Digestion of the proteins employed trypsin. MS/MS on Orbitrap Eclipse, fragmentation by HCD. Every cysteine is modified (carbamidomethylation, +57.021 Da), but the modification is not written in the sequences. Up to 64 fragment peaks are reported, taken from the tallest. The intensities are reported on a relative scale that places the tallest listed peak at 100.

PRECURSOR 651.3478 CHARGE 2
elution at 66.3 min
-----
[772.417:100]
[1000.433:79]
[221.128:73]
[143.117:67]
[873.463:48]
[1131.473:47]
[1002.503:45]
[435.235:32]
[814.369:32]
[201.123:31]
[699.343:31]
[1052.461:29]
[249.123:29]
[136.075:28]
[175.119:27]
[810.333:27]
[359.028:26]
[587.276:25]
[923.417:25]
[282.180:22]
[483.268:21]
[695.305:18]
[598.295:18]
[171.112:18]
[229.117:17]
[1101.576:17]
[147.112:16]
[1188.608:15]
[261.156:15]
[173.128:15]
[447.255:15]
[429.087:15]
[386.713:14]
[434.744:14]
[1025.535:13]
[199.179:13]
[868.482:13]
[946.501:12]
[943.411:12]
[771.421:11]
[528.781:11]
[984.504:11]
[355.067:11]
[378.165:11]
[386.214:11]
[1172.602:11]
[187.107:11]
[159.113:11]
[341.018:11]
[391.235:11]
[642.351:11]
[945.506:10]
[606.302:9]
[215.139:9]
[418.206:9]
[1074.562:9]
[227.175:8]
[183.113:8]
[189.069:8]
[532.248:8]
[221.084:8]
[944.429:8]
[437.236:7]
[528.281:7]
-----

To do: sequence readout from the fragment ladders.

A neutral mass of 1300.681 Da follows from the precursor at m/z 651.3478 with charge 2+.

y ions read from the C-terminal end; the starting point is water plus a proton (19.018):
y1 147.112: +128.094 = K
y? 261.156: +114.044 = a gap consistent with N, or G + G
y? 447.255: +186.099 = a gap that fits W, or S + V (order open)
y? 772.417: +325.162 = a stretch that the mass alone does not identify
y? 873.463: +101.046 = T
y? 1002.503: +129.040 = E
y? 1101.576: +99.073 = V
y? 1188.608: +87.032 = S
Spacing between the final y ion and MH+: 113.08 = L/I

From these steps alone: LSVET{325.162}{186.099}{114.044}K. L is written for L/I.

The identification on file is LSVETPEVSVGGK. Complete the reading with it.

- PEV: calculated 325.164, observed 325.162
- SV: calculated 186.100, observed 186.099
- GG: calculated 114.043, observed 114.044
Calculated mass 1300.687 Da; observed 1300.681 Da.

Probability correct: 0.99
What each peak is:
147.112	y1
261.156	y3
447.255	y5
772.417	y8
386.713	y8^2+
873.463	y9
437.236	y9^2+
1002.503	y10
1101.576	y11
1188.608	y12
201.123	b2
187.107	y2-NH3
984.504	y10-H2O
183.113	b2-H2O
282.180	b3-H2O
173.128	a2